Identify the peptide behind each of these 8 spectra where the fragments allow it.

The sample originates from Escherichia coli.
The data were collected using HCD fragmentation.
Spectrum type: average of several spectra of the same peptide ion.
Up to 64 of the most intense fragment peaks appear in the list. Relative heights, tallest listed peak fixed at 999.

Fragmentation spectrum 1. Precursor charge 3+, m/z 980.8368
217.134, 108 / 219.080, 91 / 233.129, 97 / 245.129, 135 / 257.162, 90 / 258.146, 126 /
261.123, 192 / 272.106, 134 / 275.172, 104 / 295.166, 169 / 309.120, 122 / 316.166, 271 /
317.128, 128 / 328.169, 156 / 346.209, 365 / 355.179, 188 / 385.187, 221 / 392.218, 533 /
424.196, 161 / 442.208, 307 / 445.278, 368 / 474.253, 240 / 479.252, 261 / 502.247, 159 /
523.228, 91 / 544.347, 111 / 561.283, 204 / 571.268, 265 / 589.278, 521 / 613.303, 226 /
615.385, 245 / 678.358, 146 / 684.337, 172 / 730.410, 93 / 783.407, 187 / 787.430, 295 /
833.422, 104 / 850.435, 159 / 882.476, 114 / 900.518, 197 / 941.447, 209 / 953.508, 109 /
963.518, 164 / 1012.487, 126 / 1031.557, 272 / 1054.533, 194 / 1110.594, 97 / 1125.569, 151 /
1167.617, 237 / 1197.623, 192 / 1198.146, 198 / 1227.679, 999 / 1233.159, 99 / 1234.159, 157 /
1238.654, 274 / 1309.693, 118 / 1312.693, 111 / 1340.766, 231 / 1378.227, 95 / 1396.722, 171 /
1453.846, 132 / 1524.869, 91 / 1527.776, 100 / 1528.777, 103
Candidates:
- GQMSAAGF(+0.98)TLAGADHAIIPVMLGDAVVAQK (confidence 99%)
Modifications: deamidation on F8 | Explained intensity: 37%
Peak identities:
y2-H2O 257.162
y2-NH3 258.146
y2 275.172
b3 317.128
internal PVM 328.169
y3 346.209
y4 445.278
y5 544.347
internal PVMLGD 613.303
y6 615.385
y7 730.410
y8 787.430
y9 900.518
b21-NH3++ 1012.487
y10 1031.557
y24++ 1198.146
y12 1227.679
y27++ 1312.693
y13 1340.766
y14 1453.846

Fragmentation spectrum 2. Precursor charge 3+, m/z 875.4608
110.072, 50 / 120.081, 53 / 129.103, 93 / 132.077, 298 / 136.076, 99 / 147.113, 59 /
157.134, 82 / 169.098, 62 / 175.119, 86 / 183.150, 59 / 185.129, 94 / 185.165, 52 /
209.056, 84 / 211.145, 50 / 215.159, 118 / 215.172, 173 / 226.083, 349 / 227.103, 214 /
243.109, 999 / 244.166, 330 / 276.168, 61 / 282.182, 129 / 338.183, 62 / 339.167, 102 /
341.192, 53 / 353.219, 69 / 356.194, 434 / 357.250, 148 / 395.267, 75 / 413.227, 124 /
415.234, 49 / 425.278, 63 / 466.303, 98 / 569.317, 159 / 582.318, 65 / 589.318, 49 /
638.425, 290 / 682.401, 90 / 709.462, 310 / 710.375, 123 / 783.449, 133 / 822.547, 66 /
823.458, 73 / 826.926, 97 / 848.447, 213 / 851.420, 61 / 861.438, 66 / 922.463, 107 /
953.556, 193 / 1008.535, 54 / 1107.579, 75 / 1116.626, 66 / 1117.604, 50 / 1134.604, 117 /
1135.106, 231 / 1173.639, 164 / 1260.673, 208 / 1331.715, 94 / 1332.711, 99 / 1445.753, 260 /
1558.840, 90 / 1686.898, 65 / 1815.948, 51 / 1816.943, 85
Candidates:
- NQLPELIEQ(+0.98)INASGYGLTLGVHTR (confidence 98%)
Modifications: deamidation on Q9 | Explained intensity: 52% | Taxon: Escherichia coli
Peak identities:
imm(H) 110.072
imm(Y) 136.076
y1 175.119
internal LP-CO 183.150
internal LP 211.145
b2-NH3 226.083
internal PE 227.103
b2 243.109
y2 276.168
b3-H2O 338.183
b3-NH3 339.167
b3 356.194
y3 413.227
y5 569.317
internal PELIE 582.318
y6 682.401
y7 783.449
y9 953.556
y10 1116.626
y21++ 1135.106
y11 1173.639
y12 1260.673
y13 1331.715
y13 M+1 1332.711
y14 1445.753
y15 1558.840

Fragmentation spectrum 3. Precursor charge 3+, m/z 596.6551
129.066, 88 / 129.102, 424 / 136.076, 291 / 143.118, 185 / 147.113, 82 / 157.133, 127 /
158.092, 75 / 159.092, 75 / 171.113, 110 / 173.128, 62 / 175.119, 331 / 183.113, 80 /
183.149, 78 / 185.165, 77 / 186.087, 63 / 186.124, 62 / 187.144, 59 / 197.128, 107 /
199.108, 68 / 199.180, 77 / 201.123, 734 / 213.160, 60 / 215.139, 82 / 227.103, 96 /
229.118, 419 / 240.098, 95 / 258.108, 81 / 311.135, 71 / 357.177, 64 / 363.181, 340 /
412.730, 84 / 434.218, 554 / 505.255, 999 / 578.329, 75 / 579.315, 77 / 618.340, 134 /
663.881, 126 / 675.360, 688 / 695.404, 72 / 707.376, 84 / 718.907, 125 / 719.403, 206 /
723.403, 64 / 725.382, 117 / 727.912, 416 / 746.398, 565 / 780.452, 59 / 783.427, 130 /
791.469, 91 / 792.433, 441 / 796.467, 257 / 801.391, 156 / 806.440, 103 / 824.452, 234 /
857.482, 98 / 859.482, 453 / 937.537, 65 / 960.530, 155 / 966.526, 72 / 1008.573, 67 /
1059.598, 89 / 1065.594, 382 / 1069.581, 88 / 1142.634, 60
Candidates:
- VEQALM(+57.02)VTIAGIAAGMR (confidence 99%)
Modifications: carbamidomethylation on M6 | Explained intensity: 54% | Taxon: Escherichia coli
Peak identities:
internal AG 129.066
internal GI-CO 143.118
y1-NH3 158.092
internal GI 171.113
y1 175.119
internal TI-CO 187.144
internal TI-H2O 197.128
a2 201.123
internal TI 215.139
b2 229.118
internal EQ-H2O 240.098
internal EQ 258.108
b3 357.177
y3 363.181
y4 434.218
y5 505.255
y6 618.340
y7 675.360
y8 746.398
y9 859.482
y10 960.530
y11 1059.598

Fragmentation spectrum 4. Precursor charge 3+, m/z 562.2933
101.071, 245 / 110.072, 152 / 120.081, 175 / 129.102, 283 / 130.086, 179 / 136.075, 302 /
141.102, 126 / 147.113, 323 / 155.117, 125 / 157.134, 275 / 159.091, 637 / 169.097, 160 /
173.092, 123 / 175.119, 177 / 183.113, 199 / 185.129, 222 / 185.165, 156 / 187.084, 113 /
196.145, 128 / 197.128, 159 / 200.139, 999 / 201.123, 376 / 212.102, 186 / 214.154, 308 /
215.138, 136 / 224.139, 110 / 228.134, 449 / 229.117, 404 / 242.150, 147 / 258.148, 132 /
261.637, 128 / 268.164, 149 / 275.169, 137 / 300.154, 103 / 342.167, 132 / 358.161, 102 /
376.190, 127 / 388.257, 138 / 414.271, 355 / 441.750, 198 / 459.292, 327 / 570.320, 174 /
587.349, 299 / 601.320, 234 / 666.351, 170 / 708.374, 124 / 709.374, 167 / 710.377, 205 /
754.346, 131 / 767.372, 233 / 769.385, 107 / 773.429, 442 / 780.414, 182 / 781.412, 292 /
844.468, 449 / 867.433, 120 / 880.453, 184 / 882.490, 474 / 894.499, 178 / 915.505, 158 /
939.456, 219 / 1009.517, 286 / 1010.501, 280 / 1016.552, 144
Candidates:
- NINPTQ(+0.98)TAAWQALQK (confidence 80%)
- NIN(+0.98)PTQTAAWQALQK (confidence 10%)
- N(+0.98)INPTQTAAWQALQK (confidence 5%)
Too few site-determining ions to place the modification firmly.
Taxon: Escherichia coli
Peak identities, assuming the first:
imm(Q) 101.071
y1-H2O 129.102
y1-NH3 130.086
y1 147.113
imm(W) 159.091
a2 200.139
b2 228.134
y2-NH3 258.148
y2 275.169
y3 388.257
y4 459.292
y5-NH3 570.320
y5 587.349
y6 773.429
y7 844.468
y8 915.505
y9 1016.552

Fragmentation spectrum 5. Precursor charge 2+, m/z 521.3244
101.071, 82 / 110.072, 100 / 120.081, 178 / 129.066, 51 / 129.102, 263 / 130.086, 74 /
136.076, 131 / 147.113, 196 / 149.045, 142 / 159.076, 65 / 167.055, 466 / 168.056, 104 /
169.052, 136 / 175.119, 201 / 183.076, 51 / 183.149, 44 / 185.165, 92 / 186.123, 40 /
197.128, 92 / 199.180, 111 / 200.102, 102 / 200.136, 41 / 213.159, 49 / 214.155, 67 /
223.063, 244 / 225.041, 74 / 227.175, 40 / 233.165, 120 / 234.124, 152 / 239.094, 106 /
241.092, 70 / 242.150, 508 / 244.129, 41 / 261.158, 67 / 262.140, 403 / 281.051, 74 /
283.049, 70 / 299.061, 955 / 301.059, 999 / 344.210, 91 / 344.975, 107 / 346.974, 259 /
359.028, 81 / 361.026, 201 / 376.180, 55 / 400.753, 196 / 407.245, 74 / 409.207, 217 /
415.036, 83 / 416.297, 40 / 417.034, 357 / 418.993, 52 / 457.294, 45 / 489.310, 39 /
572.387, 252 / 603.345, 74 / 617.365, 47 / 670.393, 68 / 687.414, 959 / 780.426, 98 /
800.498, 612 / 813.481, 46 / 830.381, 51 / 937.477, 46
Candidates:
- GAILN(+0.98)GVIKR (confidence 99%)
Modifications: deamidation on N5 | Explained intensity: 29% | Taxon: Escherichia coli
Peak identities:
a2 101.071
b2 129.066
y1 175.119
a3 214.155
b3 242.150
y6++ 344.210
y7++ 400.753
y3 416.297
y8++ 457.294
y5 572.387
y6-NH3 670.393
y6 687.414
y7 800.498

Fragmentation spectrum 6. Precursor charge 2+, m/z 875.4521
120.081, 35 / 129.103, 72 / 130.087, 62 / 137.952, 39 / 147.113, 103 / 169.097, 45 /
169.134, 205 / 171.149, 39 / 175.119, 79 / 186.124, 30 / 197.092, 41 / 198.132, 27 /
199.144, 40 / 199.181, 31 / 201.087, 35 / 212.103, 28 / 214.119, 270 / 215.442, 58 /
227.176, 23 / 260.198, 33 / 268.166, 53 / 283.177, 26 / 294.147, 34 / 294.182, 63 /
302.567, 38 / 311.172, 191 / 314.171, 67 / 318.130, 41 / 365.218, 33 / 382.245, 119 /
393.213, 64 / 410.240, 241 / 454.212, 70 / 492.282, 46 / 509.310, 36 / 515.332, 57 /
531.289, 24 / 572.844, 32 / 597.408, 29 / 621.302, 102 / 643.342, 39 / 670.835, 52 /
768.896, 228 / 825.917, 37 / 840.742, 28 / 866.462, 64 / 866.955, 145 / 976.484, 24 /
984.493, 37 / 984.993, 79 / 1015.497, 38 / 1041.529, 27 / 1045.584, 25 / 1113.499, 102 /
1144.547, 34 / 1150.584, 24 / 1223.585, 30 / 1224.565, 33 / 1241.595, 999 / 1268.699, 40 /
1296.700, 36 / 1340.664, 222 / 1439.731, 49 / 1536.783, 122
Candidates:
- VNPVVPEVVNQVC(+57.02)FK and a sodium ion in place of a proton (+21.982 Da), position not fixed by the fragments (confidence 99%)
Taxon: Escherichia coli
Peak identities:
imm(F) 120.081
y1-H2O 129.103
y1-NH3 130.087
y1 147.113
internal VV-CO 171.149
a2 186.124
b2-NH3 197.092
internal VV 199.144
internal NP 212.103
b2 214.119
a3 283.177
b3-NH3 294.147
y2 294.182
b3 311.172
a4 382.245
b4-NH3 393.213
b4 410.240
y3 454.212
b5-NH3 492.282
b5 509.310
y10++ 621.302
internal PVVPE(+21.98)V 643.342
y11++ 670.835
y13++ 768.896
y14++ 825.917
y8-NH3 976.484
y9 1144.547
y10-H2O 1223.585
y10-NH3 1224.565
y10 1241.595
a12 1268.699
b12 1296.700
y11 1340.664
y12 1439.731
y13 1536.783

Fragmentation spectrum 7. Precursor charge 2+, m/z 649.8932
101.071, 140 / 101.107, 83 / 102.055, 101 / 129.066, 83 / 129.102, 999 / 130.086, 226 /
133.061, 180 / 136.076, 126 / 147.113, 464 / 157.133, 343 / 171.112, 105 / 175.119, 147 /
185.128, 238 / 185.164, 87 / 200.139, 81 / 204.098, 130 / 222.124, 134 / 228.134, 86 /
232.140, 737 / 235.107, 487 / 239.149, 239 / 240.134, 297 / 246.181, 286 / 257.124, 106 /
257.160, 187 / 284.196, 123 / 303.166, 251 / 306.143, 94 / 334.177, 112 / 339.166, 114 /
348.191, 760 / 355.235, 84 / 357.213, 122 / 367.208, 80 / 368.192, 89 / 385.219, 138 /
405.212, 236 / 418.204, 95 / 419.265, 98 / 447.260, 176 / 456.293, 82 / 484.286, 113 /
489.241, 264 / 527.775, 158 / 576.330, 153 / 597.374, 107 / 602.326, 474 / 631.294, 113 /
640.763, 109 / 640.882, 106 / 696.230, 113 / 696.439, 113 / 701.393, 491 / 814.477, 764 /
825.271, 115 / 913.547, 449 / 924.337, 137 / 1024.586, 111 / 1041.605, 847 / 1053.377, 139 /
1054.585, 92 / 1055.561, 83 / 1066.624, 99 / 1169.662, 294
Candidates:
- KKQ(+0.98)VLVLAADGR (confidence 99%)
Modifications: deamidation on Q3 | Explained intensity: 29%
Peak identities:
a1 101.107
y1 175.119
y2 232.140
internal VLA 284.196
internal VLAA 355.235
internal KQ(+0.98)V 357.213
y4 418.204
y5 489.241
y6 602.326
precursor-H2O++ 640.882
y7 701.393
y8 814.477
y9 913.547
y10-H2O 1024.586

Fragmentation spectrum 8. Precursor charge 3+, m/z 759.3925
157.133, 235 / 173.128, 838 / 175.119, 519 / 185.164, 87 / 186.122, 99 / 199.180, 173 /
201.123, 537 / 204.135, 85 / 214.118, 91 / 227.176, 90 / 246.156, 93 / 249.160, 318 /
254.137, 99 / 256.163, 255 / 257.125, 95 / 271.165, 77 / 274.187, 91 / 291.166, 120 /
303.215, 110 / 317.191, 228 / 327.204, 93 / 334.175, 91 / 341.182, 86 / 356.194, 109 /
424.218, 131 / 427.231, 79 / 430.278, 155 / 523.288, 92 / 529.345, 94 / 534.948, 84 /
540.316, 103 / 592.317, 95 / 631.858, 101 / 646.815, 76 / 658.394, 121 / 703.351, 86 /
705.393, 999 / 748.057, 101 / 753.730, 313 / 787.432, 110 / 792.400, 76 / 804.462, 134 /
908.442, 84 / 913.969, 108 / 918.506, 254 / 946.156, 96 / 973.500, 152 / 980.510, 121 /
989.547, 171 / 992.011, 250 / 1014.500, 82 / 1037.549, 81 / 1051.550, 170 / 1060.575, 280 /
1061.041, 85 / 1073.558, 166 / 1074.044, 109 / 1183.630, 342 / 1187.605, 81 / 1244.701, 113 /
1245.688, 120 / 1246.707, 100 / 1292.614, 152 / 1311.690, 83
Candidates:
- NKAGKEEAHGAPLGEEEVALAR (confidence 90%)
Modifications: none | Explained intensity: 19% | Taxon: Escherichia coli
Peak identities:
y1 175.119
y2 246.156
internal ALA 256.163
y4 430.278
y5 529.345
y11++ 592.317
y6 658.394
y7 787.432
y9 973.500
y11 1183.630
y13 1311.690